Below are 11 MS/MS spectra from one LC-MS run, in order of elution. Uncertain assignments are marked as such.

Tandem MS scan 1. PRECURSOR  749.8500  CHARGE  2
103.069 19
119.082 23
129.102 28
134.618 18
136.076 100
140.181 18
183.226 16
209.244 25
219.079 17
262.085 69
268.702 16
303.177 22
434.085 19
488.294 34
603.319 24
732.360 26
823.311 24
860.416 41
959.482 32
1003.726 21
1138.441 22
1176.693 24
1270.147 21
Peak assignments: 136.08 immonium Y, 860.42 y7, 488.29 y4, 959.48 y8, 129.10 y1-H2O, 732.36 y6, 603.32 y5
Putative peptide: TGYSMVQEN(deam)GQRK - 0.90
PTMs: deamidation on N9
Elemental formula: C61H99N19O23S
Precursor error: -1.8 ppm
Intensity explained: 43%
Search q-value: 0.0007
Measured neutral mass: 1497.685 Da

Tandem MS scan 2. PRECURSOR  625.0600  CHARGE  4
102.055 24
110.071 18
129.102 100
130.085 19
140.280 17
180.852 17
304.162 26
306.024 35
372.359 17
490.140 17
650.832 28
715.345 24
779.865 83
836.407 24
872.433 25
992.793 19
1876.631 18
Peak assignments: 779.87 y13++, 650.83 y11++, 304.16 y2, 872.43 y7, 836.41 y14++, 102.06 a1, 715.35 y12++
Putative peptide: EQRGPWALEEESLVGREPEER selected as M+1 - 0.90
PTMs: none
Elemental formula: C106H166N32O38
Intensity explained: 46%
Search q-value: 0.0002
Measured neutral mass: 2496.211 Da (M+1 peak)

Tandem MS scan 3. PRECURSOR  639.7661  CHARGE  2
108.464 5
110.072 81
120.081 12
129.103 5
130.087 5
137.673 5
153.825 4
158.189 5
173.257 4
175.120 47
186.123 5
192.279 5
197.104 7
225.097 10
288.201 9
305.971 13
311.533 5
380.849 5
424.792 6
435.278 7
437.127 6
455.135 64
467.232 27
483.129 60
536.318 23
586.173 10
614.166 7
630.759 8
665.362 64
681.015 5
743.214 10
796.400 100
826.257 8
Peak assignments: 796.40 y6, 110.07 immonium H, 665.36 y5, 455.14 a4, 483.13 b4, 175.12 y1, 467.23 y7++, 536.32 y4, 120.08 immonium F, 225.10 internal SH, 586.17 a5, 743.21 b6, 288.20 y2, 826.26 b7-H2O, 630.76 precursor-H2O++, 435.28 y3, 197.10 internal SH-CO, 614.17 b5
Putative peptide: C(pyrocam)DSHMETFLR - 0.70; none of these - 0.30
Measured neutral mass: 1277.518 Da

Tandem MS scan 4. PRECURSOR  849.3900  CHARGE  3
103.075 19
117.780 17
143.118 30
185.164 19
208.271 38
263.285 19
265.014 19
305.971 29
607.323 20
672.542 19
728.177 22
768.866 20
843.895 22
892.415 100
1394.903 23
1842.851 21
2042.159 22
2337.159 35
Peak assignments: 892.42 y15++, 143.12 a2, 843.90 y14++, 607.32 y10++
Putative peptide: VATTEMEPGWDDLVRERNESNP selected as M+1 - 0.60; none of these - 0.40
Measured neutral mass: 2545.148 Da (M+1 peak)

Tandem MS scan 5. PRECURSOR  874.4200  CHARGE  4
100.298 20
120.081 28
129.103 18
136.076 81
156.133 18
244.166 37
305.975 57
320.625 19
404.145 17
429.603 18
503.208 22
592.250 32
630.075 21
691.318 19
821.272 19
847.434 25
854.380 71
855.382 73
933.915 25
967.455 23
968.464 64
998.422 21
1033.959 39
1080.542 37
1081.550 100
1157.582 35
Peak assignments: 136.08 immonium Y, 968.46 b9, 1033.96 b19++, 244.17 y2, 1157.58 y11, 120.08 immonium F, 933.92 b17++, 998.42 b18++, 129.10 y1-H2O
Putative peptide: LLN(deam)EASTTHHC(cam)VETGSQEASAIYFTSGTSGLPK - 0.40; LLNEASTTHHC(cam)VETGSQ(deam)EASAIYFTSGTSGLPK - 0.10; none of these - 0.50
Positional isomers that this scan does not fully resolve.
Measured neutral mass: 3493.651 Da

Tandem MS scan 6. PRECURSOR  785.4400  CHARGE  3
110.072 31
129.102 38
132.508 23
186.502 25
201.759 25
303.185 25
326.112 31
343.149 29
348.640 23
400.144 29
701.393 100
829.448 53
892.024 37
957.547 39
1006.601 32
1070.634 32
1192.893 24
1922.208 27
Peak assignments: 701.39 y6, 829.45 y7, 957.55 y8, 892.02 y16++, 1070.63 y9, 326.11 b3-NH3
Putative peptide: NPMVETLGTVLQLKQPLNTTR selected as M+1 - 0.90
PTMs: none
Elemental formula: C102H177N29O32S
Intensity explained: 47%
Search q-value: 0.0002
Measured neutral mass: 2353.298 Da (M+1 peak)

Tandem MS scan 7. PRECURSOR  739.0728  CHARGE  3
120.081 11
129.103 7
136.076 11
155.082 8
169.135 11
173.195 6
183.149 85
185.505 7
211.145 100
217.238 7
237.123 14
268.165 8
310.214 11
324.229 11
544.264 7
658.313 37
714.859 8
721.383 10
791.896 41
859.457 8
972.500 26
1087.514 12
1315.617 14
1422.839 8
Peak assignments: 211.15 b2, 183.15 a2, 791.90 y14++, 658.31 y11++, 972.50 y8, 1315.62 y11, 1087.51 y9, 324.23 internal PIL, 310.21 b3, 136.08 immonium Y, 155.08 internal PG, 714.86 y12++, 268.17 internal LPG, 544.26 y9++
Putative peptide: IPVPILPGLPMN(deam)NHGNYIVR - 0.85; none of these - 0.15
PTMs: deamidation on N12
Elemental formula: C102H163N27O26S
Precursor error: -0.8 ppm
Intensity explained: 81%
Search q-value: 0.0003
Measured neutral mass: 2214.197 Da

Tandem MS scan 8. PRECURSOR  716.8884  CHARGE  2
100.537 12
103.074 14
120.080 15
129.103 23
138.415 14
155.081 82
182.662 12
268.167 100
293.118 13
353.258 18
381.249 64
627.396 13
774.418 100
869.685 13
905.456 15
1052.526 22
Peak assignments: 774.42 y7, 268.17 b3, 155.08 b2, 381.25 b4, 129.10 y1-H2O, 1052.53 y9, 120.08 immonium F, 905.46 y8
Putative peptide: (+26)-AGLIFMPGTIQMK - 0.40; none of these - 0.60
Measured neutral mass: 1431.762 Da

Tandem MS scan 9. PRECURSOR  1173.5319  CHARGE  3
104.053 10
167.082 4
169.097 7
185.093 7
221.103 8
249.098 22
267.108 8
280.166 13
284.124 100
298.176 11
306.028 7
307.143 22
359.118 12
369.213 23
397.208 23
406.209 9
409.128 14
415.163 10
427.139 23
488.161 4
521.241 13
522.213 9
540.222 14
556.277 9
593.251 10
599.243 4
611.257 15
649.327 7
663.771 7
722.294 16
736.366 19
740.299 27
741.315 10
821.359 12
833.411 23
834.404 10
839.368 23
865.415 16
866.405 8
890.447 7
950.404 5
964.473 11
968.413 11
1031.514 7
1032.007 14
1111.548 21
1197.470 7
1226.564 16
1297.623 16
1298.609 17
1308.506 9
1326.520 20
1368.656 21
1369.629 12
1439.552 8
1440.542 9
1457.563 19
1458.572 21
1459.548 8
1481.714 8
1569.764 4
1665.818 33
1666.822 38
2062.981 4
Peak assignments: 284.12 internal PAD, 1666.82 y15 isotope, 1665.82 y15, 740.30 b6, 839.37 b7, 397.21 internal PADL, 369.21 internal PSLA, 427.14 b3, 833.41 y15++, 307.14 y2, 249.10 b2-H2O, 1111.55 y9, 1368.66 y12, 1458.57 b12 isotope, 1326.52 b11, 736.37 y6, 1457.56 b12, 722.29 b6-H2O, 1297.62 y11, 865.42 y7, 1226.56 y10, 611.26 b5, 540.22 b4, 1032.01 y19++ isotope, 409.13 b3-H2O, 521.24 y4, 280.17 internal LPS-H2O, 821.36 b7-H2O, 359.12 internal END, 964.47 y8, 298.18 internal LPS, 968.41 b8, 104.05 immonium M, 593.25 b5-H2O, 415.16 internal MPAD, 406.21 y3, 522.21 b4-H2O, 1440.54 b12-NH3, 556.28 y9++, 1308.51 b11-H2O, 267.11 b2, 1439.55 b12-H2O, 1481.71 y13, 649.33 y5, 1197.47 b10, 1031.51 y19++, 169.10 internal PA, 663.77 b11++, 185.09 internal PS, 950.40 b8-H2O, 167.08 internal PS-H2O, 488.16 internal ENDE, 599.24 b10++
Putative peptide: (ac)-SHC(cam)IAEVENDEMPADLPSLAADFVESKDVC(cam)K - 0.90
PTMs: acetylation on the N-terminus, carbamidomethylation on C3 and carbamidomethylation on C30
Elemental formula: C148H232N38O55S3
Precursor error: +1.5 ppm
Intensity explained: 90%
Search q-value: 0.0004
Measured neutral mass: 3517.574 Da

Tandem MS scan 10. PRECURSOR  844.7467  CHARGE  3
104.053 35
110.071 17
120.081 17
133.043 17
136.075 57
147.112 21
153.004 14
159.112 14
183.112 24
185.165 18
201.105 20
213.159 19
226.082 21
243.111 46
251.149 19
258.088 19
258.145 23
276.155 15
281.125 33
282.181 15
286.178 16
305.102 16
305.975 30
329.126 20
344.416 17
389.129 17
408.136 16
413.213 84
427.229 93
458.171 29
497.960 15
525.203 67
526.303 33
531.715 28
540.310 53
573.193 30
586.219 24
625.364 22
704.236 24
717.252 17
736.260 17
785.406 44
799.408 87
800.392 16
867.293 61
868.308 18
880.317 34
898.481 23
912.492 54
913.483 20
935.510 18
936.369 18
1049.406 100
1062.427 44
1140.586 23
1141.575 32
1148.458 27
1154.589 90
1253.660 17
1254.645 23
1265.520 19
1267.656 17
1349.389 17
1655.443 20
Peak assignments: 1049.41 b9-H2O, 1154.59 y9, 799.41 y6, 413.21 y3, 867.29 b7, 136.08 immonium Y, 912.49 y7, 104.05 immonium M, 526.30 y4, 573.19 internal PC(cam)AED, 458.17 internal PC(cam)AE, 1148.46 b10-H2O, 704.24 b6, 258.15 y2-H2O, 625.36 y5, 147.11 y1, 329.13 internal PC(cam)A, 201.11 a2, 251.15 internal LH, 258.09 internal PC(cam), 213.16 internal VL, 185.17 internal VL-CO, 110.07 immonium H, 736.26 internal PC(cam)AEDY, 133.04 immonium C(cam), 389.13 b3, 408.14 internal EDY, 276.16 y2
Putative peptide: MPC(cam)AEDYLSVVLNQLC(pam)VLHEK - 0.90
PTMs: carbamidomethylation on C3 and propionamide on C16
Elemental formula: C110H178N28O34S3
Precursor error: -1.6 ppm
Intensity explained: 51%
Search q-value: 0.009
Measured neutral mass: 2531.218 Da

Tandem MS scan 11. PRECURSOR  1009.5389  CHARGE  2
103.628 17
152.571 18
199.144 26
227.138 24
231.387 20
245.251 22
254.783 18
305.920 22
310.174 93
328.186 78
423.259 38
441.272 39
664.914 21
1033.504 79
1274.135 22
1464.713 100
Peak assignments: 1464.71 y15, 310.17 b3-H2O, 1033.50 y10, 328.19 b3, 441.27 b4, 423.26 b4-H2O, 199.14 a2, 227.14 b2
Putative peptide: (+26)-SITIIGGGFLGSELAC(cam)ALGR - 0.40; none of these - 0.60
Measured neutral mass: 2017.063 Da

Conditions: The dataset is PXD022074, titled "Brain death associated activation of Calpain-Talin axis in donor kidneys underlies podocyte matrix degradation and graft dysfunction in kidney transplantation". Sample: Homo sapiens. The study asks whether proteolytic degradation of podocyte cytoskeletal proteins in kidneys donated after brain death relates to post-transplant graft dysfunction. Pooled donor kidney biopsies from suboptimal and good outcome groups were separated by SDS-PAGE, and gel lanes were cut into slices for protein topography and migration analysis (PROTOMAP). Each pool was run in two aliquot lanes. Sample details: run type: fraction series; material: kidney cortex biopsy, pooled; fraction: gel slice 11. The enzyme used for digestion was trypsin. Instrument = Q Exactive HF.